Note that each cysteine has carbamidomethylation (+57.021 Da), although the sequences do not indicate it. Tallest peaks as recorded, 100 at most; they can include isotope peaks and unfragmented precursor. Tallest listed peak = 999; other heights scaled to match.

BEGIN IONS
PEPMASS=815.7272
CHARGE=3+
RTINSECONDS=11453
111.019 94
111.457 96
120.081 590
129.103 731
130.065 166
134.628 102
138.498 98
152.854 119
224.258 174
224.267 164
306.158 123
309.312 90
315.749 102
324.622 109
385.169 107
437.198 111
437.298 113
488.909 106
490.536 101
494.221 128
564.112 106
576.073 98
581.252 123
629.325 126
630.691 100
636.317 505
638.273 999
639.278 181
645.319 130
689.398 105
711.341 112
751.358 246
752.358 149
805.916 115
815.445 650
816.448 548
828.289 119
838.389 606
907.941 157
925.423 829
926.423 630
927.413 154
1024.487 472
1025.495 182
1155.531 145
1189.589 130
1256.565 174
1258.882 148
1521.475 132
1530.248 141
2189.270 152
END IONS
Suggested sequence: GSEKPLEQTFATMVSSLGSGMMR selected as M+1
Chance of being right: 90%
Modifications: none
Calculated monoisotopic mass: 2443.1546 Da
Matched intensity: 54%
From protein: Phosphatidylinositol-3-phosphatase SAC1 (SACM1L, Q9NTJ5)
Residues: 312-334
Organism: Homo sapiens
Observed mass: 2444.160 Da (M+1 peak)
Annotated peaks:
- immonium F, 120.081
- y2+, 306.158
- b4-NH3+, 385.169
- y3+, 437.198
- y4+, 494.221
- y5+, 581.252
- b12-H2O++, 636.317
- y6+, 638.273
- y6+ isotope, 639.278
- b12++, 645.319
- y7+, 751.358
- y7+ isotope, 752.358
- y8+, 838.389
- y9+, 925.423
- y9+ isotope, 926.423
- y10+, 1024.487
- y10+ isotope, 1025.495
- y11+, 1155.531
- y12+, 1256.565

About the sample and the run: The sample was prepared from Homo sapiens. Experimental condition: material: cells; strain: 143B.TK- and its rho0 derivative (mixed); method: SILAC labelling, Q Exactive; silac mix: rho0 cells versus parental 143B.TK- cells. Enzymatic digestion was performed using trypsin. The experiment used HCD for fragmentation.